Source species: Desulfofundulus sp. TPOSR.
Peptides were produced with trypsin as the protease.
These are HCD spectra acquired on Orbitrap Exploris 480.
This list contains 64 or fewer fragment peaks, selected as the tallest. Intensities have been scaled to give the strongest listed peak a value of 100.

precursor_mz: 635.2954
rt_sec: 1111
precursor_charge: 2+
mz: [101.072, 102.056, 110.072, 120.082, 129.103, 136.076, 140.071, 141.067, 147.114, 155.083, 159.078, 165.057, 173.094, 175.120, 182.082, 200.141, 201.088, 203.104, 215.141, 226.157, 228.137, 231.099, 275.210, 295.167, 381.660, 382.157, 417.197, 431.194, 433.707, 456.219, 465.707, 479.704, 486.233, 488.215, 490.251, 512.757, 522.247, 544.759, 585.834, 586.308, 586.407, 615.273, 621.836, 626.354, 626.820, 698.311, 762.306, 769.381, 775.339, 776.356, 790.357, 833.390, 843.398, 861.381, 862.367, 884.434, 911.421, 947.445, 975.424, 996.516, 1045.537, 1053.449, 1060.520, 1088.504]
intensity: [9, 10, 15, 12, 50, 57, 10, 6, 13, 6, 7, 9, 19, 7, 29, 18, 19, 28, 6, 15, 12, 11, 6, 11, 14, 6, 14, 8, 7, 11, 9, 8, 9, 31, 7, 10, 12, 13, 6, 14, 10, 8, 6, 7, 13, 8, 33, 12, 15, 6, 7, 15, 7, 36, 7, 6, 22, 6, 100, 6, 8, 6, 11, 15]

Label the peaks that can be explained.
102.06 is imm E, 136.08 is imm Y, 173.09 is a2, 182.08 is y1, 200.14 is NI-CO internal, 201.09 is b2, 228.14 is NI internal, 295.17 is y2, 381.66 is b6²⁺, 431.19 is b7²⁺, 479.70 is b8-NH3²⁺, 486.23 is b4, 488.22 is b8²⁺, 544.76 is b9²⁺, 615.27 is b5, 698.31 is b6-CH4SO, 762.31 is b6, 833.39 is a7, 861.38 is b7, 911.42 is b8-CH4SO, 975.42 is b8, 1060.52 is a9, 1088.50 is b9

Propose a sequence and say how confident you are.
AEEREM(+15.99)VNIY
ID confidence: high, 99%

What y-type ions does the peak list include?
y1 and y2.

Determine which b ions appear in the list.
b2, b4, b5, b6, b7, b8 and b9.